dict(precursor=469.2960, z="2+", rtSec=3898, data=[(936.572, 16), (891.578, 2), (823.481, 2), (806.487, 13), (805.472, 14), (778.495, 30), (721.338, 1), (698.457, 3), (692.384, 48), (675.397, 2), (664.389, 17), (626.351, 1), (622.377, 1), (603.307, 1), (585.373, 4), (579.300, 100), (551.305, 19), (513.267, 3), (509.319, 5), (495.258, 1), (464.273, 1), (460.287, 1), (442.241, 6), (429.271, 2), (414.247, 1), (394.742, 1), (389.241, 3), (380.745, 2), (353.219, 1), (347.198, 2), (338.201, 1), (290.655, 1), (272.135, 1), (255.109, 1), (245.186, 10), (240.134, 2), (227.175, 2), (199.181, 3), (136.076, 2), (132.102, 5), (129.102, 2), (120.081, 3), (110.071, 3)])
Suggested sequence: (pyro)-QKIRPSIL
Certainty: very strong, 99%
Also possible: -
PTMs: cyclisation to pyroglutamate on the N-terminus; Molecular formula: C43H76N12O11; Theoretical neutral mass: 936.5757 Da; Precursor mass error: +1.9 ppm; Share of listed intensity explained: 24%; Cleavages seen: 5 of 7; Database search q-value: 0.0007; Species: Homo sapiens
Fragment annotation: {"y1": 132.102, "y2": 245.186, "y4": 429.271, "y5": 585.373, "y6": 698.457, "b2": 240.134, "b3": 353.219, "b4": 509.319, "b7": 806.487, "y2-H2O": 227.175, "b6-H2O": 675.397, "b6-H2O^2": 338.201, "b7-H2O^2": 394.742, "a7": 778.495, "prec-H2O^2": 460.287}

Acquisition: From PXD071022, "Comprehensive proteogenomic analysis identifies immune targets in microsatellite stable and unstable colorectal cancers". In terms of species, the sample is from Homo sapiens. Recorded for this sample: material: primary tumor tissue (colon); clinical group: colorectal adenocarcinoma; extract: HLA class I peptides (W6/32 immunoprecipitation). The experiment did not involve protease digestion of the sample. Run on Orbitrap Ascend.